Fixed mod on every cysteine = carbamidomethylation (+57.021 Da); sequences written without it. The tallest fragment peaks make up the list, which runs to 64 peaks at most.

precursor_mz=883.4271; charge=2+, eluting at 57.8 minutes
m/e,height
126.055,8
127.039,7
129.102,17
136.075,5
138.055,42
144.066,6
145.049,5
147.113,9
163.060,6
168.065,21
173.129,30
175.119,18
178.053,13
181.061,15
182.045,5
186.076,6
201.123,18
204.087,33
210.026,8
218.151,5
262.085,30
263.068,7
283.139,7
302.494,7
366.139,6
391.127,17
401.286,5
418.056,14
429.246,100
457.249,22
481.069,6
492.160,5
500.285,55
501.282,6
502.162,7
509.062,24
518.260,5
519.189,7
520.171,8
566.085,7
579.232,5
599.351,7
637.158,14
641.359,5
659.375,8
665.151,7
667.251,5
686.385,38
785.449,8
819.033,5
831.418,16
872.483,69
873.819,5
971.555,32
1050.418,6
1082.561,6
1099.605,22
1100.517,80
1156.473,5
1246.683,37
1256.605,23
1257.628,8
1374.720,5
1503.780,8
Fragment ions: 147.113 (y1 +K) | 218.151 (y2 +A) | 429.246 (y4 +PN) | 500.285 (y5 +A) | 599.351 (y6 +V) | 686.385 (y7 +S) | 785.449 (y8 +V) | 872.483 (y9 +S) | 971.555 (y10 +V) | 1099.605 (y11 +Q) | 1246.683 (y12 +F) | 1374.720 (y13 +Q) | 1503.780 (y14 +E) | 262.085 (b2 +NM[+15.9949]) | 391.127 (b3 +E) | 519.189 (b4 +Q) | 129.102 (y1-18) | 201.123 (y2-17) | 502.162 (b4-17) | 283.139 (internal APN)
Suggested sequence: NM[+15.9949]EQFQVSVSVAPNAK at M+1
Confidence in the match: low, 45%
Not ruled out: NM[+15.9949]EQ[+0.9840]FQVSVSVAPNAK (very low, 25%); N[+0.9840]M[+15.9949]EQFQVSVSVAPNAK (very low, 15%)

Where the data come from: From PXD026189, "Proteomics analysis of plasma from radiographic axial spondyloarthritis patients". Origin (species): Homo sapiens. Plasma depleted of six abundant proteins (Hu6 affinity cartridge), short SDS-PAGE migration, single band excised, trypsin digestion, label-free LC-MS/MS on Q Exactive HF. Sample conditions: material: depleted plasma; treatment: adalimumab; clinical group: axial spondyloarthritis, responder. Proteins were cut into peptides with trypsin. Measurements were performed with Q Exactive HF as the instrument.